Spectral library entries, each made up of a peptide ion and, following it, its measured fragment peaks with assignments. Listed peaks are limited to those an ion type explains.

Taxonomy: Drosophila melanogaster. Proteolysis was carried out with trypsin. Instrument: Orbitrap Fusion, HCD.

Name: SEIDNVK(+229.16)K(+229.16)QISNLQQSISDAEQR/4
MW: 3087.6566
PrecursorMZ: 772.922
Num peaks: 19
175.1187 512 y1
189.0871 268 a2
217.0818 415 b2
230.1696 990 whole tag
303.1773 289 y2
503.2565 684 y4
618.2794 190 y5
705.3154 999 y6
750.9431 206 b9++
807.4918 189 b10++
818.4019 356 y7
850.9958 142 b11++
851.5036 166 b11++ 13C
905.4328 489 y8
908.0240 271 b12++
908.5239 390 b12++ 13C
964.5678 358 b13++
1016.4688 257 y9-NH3
1028.5933 230 b14++
Confidence: 99%

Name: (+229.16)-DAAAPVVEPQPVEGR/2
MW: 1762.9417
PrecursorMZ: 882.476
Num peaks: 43
112.0868 54 imm. R-NH3
158.0922 72 y1-NH3
169.1333 152 int(PV-CO)
175.1187 218 y1
197.1281 131 int(PV)
226.1182 205 int(PQ)
230.1696 264 whole tag
232.1400 321 y2
296.1965 56 int(PVV)
326.1705 112 int(VEP)
328.1848 46 int(VVE)
344.1562 40 y3-NH3
345.1966 466 b1
361.1827 46 y3
388.2388 208 a2
416.2337 452 b2
422.2391 67 int(PQPV)
425.2386 91 int(PVVE)
459.2760 217 a3
487.2709 999 b3
530.3130 207 a4
540.2758 160 y5-NH3
551.2813 43 int(PQPVE)
557.3036 207 y5
558.3080 880 b4
650.3529 46 int(PVVEPQ)
655.3608 112 b5
726.4351 83 a6
754.4288 349 b6
765.3915 98 y7-NH3
782.4144 992 y7
825.5027 39 a7
853.4973 221 b7
893.4475 36 y8-H2O
911.4566 127 y8
954.5457 36 a8
982.5397 325 b8
1010.5253 161 y9
1109.5933 79 y10
1206.6458 969 y11
1277.6847 284 y12
1348.7192 189 y13
1419.7572 382 y14
Confidence: 99%

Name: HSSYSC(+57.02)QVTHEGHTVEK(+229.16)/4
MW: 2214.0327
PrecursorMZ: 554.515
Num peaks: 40
110.0711 999 imm. H
133.0427 145 imm. C(cam)
136.0756 235 imm. Y
167.0924 57 int(GH-CO)
195.0874 49 int(GH)
197.1028 76 a2
207.0875 30 b2-H2O
223.1074 56 int(SY-CO)
225.0979 164 b2
230.1699 127 whole tag
239.1133 99 int(TH)
248.0694 35 int(SC(+57.02))
251.1024 30 int(SY)
267.1084 49 int(HE)
289.0948 51 int(C(+57.02)Q)
324.1305 74 int(HEG)
338.1820 38 int(VTH)
368.1560 53 int(THE)
376.2749 220 y1
441.2554 34 y6-H2O++
457.1833 67 b4-H2O
475.1920 66 b4
487.3072 37 y2-H2O
505.3172 315 y2
544.2148 72 b5-H2O
583.3115 67 y8++
604.3868 155 y3
624.8281 42 y9-H2O++
633.8338 52 y9++
704.2438 47 b6-H2O
705.4333 157 y4
722.2552 38 b6
738.8859 35 y11-NH3++
824.4824 31 y5-H2O
850.3136 38 b7
881.5021 48 y6-H2O
899.5151 84 y6
921.3891 31 a8
949.3898 41 b8
1028.5577 59 y7
Confidence: 99%

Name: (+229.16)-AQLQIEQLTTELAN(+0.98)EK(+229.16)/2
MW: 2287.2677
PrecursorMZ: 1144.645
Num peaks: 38
230.1696 749 whole tag
242.1494 43 int(QL)
273.2121 113 a1
301.2068 207 b1
353.1804 51 int(QIE-H2O)
371.1915 45 int(QIE)
376.2747 279 y1
401.2698 80 a2
429.2654 370 b2
487.3093 62 y2-H2O
505.3179 999 y2
514.3551 103 a3
542.3494 302 b3
603.3165 40 y3-NH3
620.3451 474 y3
642.4117 96 a4
670.4078 502 b4
673.3727 46 y4-H2O
691.3804 195 y4
755.4973 63 a5
783.4923 218 b5
804.4654 128 y5
884.5349 43 a6
912.5345 267 b6
933.5094 79 y6
1012.5972 75 a7
1034.5608 61 y7
1040.5947 272 b7
1135.6066 100 y8
1153.6774 110 b8
1236.7119 47 b9-H2O
1248.6882 71 y9
1254.7242 75 b9
1466.7965 60 b11-H2O
1484.8104 92 b11
1505.7794 65 y11
1597.8934 58 b12
1668.9359 47 b13
Confidence: 99%

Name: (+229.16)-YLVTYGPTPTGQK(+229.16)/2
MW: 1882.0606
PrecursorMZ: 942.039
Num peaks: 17
136.0757 143 imm. Y
230.1698 999 whole tag
365.2383 188 a1
376.2754 358 y1
393.2334 617 b1
478.3254 131 a2
506.3170 824 b2
561.3566 143 y3
605.3867 559 b3
662.4072 217 y4
706.4357 348 b4
759.4576 683 y5
926.5205 335 b6
957.5572 164 y7
1014.5785 415 y8
1124.6160 135 b8
1177.6411 329 y9
Confidence: 99%